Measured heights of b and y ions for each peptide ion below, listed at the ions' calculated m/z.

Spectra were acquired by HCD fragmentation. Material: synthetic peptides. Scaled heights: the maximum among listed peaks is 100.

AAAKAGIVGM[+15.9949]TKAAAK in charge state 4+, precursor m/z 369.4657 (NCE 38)
143.0815		87 b2
147.1128		100 y1
197.1271		9 y6^3
214.1186		16 b3
218.1499		57 y2
244.6632		3 y5^2
289.1870		41 y3
295.1870		13 y6^2
342.2136		45 b4
360.2242		92 y4
368.7047		13 y7^2
397.2155		48 y8^2
421.2481		1 y13^3
446.7497		18 y9^2
470.2722		25 b6
488.3191		35 y5
494.2682		6 b11^2
503.2917		2 y10^2
531.8024		4 y11^2
567.3210		3 y12^2
589.3668		39 y6
702.4056		5 y15^2
736.4022		5 y7
793.4236		31 y8
892.4921		14 y9

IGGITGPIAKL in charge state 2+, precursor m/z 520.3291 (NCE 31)
132.1019		2 y1
171.1128		27 b2
228.1343		44 b3
260.1969		17 y2
271.1891		3 y5^2
331.2340		18 y3
341.2183		14 b4
350.2236		1 y7^2
442.2660		2 b5
444.3181		1 y4
454.7818		1 b10^2
499.2875		2 b6
541.3708		16 y5
596.3402		6 b7
598.3923		32 y6
699.4399		80 y7
709.4243		2 b8
780.4614		2 b9
812.5240		6 y8
869.5455		31 y9
908.5564		4 b10
926.5670		100 y10

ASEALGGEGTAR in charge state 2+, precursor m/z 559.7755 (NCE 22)
159.0764		7 b2
175.1190		2 y1
246.1561		3 y2
288.1190		16 b3
324.1590		1 y7^2
347.2037		2 y3
359.1561		35 b4
380.7010		2 y8^2
404.2252		11 y4
472.2402		37 b5
480.7409		13 y10^2
524.2569		5 y11^2
529.2617		9 b6
533.2678		5 y5
586.2831		2 b7
590.2892		22 y6
647.3107		100 y7
715.3257		3 b8
760.3948		25 y8
772.3472		1 b9
831.4319		12 y9
873.3948		1 b10
944.4319		1 b11
960.4745		3 y10
1047.5065		1 y11

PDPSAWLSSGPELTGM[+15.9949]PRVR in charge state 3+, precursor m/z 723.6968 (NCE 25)
175.1190		6 y1
213.0870		44 b2
310.1397		2 b3
397.1718		3 b4
468.2089		12 b5
586.3162		5 y10^2
614.8270		12 y11^2
654.2882		9 b6
658.3430		18 y12^2
701.8590		67 y13^2
758.4011		50 y14^2
767.3723		8 b7
851.4407		53 y15^2
886.9592		23 y16^2
930.4753		20 y17^2
979.0016		100 y18^2
1036.5151		13 y19^2

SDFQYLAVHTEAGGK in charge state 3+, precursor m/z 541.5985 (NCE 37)
131.0815		14 y3^2
147.1128		20 y1
203.0663		52 b2
204.1343		16 y2
261.1557		23 y3
332.1928		36 y4
350.1347		8 b3
350.1747		51 y7^2
399.7089		17 y8^2
435.2274		38 y9^2
461.2354		26 y5
478.1932		6 b4
491.7694		29 y10^2
562.2831		78 y6
573.3011		21 y11^2
637.3304		3 y12^2
641.2566		1 b5
699.3420		100 y7
710.8646		1 y13^2
798.4105		39 y8
869.4476		68 y9
924.4462		2 b8
982.5316		24 y10
1145.5950		13 y11